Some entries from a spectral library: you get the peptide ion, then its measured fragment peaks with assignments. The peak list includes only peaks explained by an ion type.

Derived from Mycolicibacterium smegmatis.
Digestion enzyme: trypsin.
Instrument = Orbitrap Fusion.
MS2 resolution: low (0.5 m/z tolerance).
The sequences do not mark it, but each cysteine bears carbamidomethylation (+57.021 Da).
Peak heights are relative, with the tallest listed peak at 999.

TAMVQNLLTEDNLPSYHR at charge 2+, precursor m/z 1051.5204
  145.07	127 [a2]
  158.10	107 [y1-NH3]
  173.07	337 [b2]
  175.13	479 [y1]
  304.15	775 [b3]
  312.28	176 [y2]
  403.22	236 [b4]
  458.24	98 [y3-NH3]
  531.25	179 [b5]
  562.28	109 [y4]
  627.29	139 [b6-H2O]
  628.32	242 [b6-NH3]
  642.33	125 [y5-NH3]
  659.36	999 [y5]
  660.24	372 [y5 13C]
  758.37	131 [b7]
  772.39	217 [y6]
  773.36	120 [y6 13C]
  886.45	332 [y7]
  887.36	164 [y7 13C]
  1001.45	291 [y8]
  1002.50	136 [y8 13C]
  1130.50	137 [y9]
  1231.58	534 [y10]
  1344.62	381 [y11]
  1345.65	379 [y11 13C]
How sure: secure

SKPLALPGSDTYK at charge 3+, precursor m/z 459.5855
  129.14	567 [y1-H2O]
  136.08	320 [immonium Y]
  147.12	390 [y1]
  216.17	112 [b2]
  310.23	307 [y2]
  384.41	878 [y7^2]
  411.25	357 [y3]
  479.38	118 [b5-H2O]
  480.31	414 [b5-NH3]
  497.36	472 [b5]
  498.31	120 [b5 13C]
  526.28	105 [y4]
  613.28	222 [y5]
  614.37	102 [y5 13C]
  670.39	986 [y6]
  671.39	240 [y6 13C]
  767.42	999 [y7]
  768.38	306 [y7 13C]
How sure: secure

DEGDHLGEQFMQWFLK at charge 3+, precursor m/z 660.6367
  120.18	689 [immonium F]
  129.11	289 [y1-H2O]
  147.10	466 [y1]
  159.13	546 [immonium W]
  217.06	959 [a2]
  245.11	274 [b2]
  260.25	913 [y2]
  389.28	129 [y3-H2O]
  407.23	385 [y3]
  526.19	170 [a5]
  554.17	275 [b5]
  593.30	519 [y4]
  594.32	159 [y4 13C]
  639.29	163 [a6]
  667.21	340 [b6]
  668.24	132 [b6 13C]
  704.41	355 [y5-NH3]
  721.36	456 [y5]
  722.49	155 [y5 13C]
  724.20	176 [b7]
  778.52	111 [b13-H2O^2]
  839.90	116 [y13^2]
  852.44	623 [y6]
  853.38	999 [b8]
  854.35	276 [b8 13C]
  981.39	646 [b9]
  999.50	319 [y7]
How sure: secure

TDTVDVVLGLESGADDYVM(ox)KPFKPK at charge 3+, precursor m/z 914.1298
  129.10	549 [y1-H2O]
  147.07	204 [y1]
  189.13	255 [a2]
  199.10	201 [b2-H2O]
  217.17	999 [b2]
  226.15	203 [y2-H2O]
  244.16	985 [y2]
  318.17	698 [b3]
  372.31	277 [y3]
  399.20	430 [b4-H2O]
  514.19	575 [b5-H2O]
  515.33	219 [b5-H2O 13C]
  532.21	455 [b5]
  603.29	266 [a6]
  616.48	824 [y5]
  617.43	254 [y5 13C]
  631.29	344 [b6]
  744.50	236 [y6]
  800.23	267 [y14^2]
  855.44	276 [y15-H2O^2]
  949.74	745 [y17^2]
  1006.31	674 [y18^2]
How sure: secure